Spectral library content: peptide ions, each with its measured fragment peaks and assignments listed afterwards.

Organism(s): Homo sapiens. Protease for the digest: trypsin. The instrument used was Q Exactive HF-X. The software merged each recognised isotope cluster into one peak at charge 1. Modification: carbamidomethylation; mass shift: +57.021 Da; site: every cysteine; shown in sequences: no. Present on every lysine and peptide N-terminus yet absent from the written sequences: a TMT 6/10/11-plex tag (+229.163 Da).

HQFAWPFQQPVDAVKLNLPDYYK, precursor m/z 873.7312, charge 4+
101.071 [14.5] Imm-Q; 102.055 [6.0]; 110.071 [25.3] Imm-H; 120.081 [35.8] Imm-F; 136.076 [22.6] Imm-Y; 146.093 [5.2]; 155.082 [5.1]; 159.092 [28.3] Imm-W; 169.134 [10.9] int. PV-CO; 173.150 [8.8]
175.119 [16.4]; 183.150 [7.5] int. LP-CO; 185.093 [5.9] int. PD-CO; 195.113 [8.0]; 197.129 [5.8] int. PV; 211.145 [5.7] int. LP; 213.087 [6.1] int. PD; 217.134 [19.6] int. PF-CO; 230.171 [100.0] intact tag; 239.114 [5.2]
240.099 [6.5]; 245.129 [12.6] int. PF; 248.181 [16.4]; 257.125 [9.3] int. QQ; 262.156 [7.0]; 276.136 [6.3] int. QF; 312.156 [5.2] int. PVD; 313.245 [5.2]; 367.230 [14.3] b1; 373.188 [19.6] int. PFQ
376.277 [40.6] y1; 383.193 [6.2] int. PVDA; 475.345 [5.5]; 495.289 [12.9] b2; 501.248 [6.8] int. PFQQ; 539.340 [10.9] y2; 583.325 [5.1]; 614.362 [8.1] a3; 642.357 [28.7] b3; 702.404 [24.3] y3
713.395 [59.0] b4; 770.415 [5.2]; 839.524 [6.4] int. PVDAVK; 855.483 [5.3]; 867.470 [6.3]; 871.480 [20.2] a5; 899.475 [43.8] b5; 914.485 [34.4] y5; 996.527 [23.4] b6; 1066.647 [5.7]
1094.681 [6.5]; 1128.683 [9.6]; 1191.733 [6.4]; 1223.652 [13.6]; 1275.751 [8.6]; 1611.956 [8.2] y9; 1666.889 [6.7]; 1782.061 [13.1] y11; 1878.117 [5.5]; 1897.093 [8.6] y12
2093.213 [31.9] y14; 3119.853 [11.9]; 3426.981 [11.7]; 3492.988 [14.8]
Est. probability: 99%